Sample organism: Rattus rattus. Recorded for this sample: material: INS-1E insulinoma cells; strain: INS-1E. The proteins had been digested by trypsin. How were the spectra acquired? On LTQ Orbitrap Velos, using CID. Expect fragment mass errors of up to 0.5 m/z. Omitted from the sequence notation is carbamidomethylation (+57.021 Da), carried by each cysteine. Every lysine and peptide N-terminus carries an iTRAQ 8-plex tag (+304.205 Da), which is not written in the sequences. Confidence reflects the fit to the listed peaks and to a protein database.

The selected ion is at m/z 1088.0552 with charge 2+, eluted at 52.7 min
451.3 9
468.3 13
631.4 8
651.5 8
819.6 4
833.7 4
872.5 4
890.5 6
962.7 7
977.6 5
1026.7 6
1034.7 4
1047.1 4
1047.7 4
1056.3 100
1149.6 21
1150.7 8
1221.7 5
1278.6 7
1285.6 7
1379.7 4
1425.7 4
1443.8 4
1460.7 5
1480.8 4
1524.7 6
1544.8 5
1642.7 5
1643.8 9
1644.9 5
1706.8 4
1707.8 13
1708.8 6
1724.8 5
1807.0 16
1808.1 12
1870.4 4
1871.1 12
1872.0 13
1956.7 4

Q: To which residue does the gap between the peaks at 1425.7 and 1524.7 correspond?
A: The separation is 99.0, consistent with valine (V) at residue mass 99.1.

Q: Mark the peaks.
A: y1 (451.3), y3 (651.5), y6 (1026.7), y9 (1285.6), y11 (1443.8), y12 (1544.8), y13 (1707.8), b1 (468.3), b2 (631.4), b4 (819.6), b5 (890.5), b6 (977.6), b7 (1034.7), b8 (1149.6), b9 (1278.6), b10 (1425.7), b11 (1524.7), b13 (1724.8), b5-H2O (872.5), b13-H2O (1706.8), b8 isotope (1150.7), y13 isotope (1708.8)

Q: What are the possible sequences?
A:
  YYTSASGDEM[Oxidation]VSLK [99%]

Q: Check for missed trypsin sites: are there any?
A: No.

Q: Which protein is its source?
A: Heat shock protein HSP 90-alpha (Hsp90aa1, P82995, Rattus norvegicus), residues 466 to 479 (not unique: other genes encoding it, 2).

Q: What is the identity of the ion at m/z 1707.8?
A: At m/z 1707.8: y13, corresponding to the last 13 residues (YTSASGDEMVSLK), charge 1+.

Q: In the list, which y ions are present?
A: y1, y3, y6, y9, y11, y12 and y13.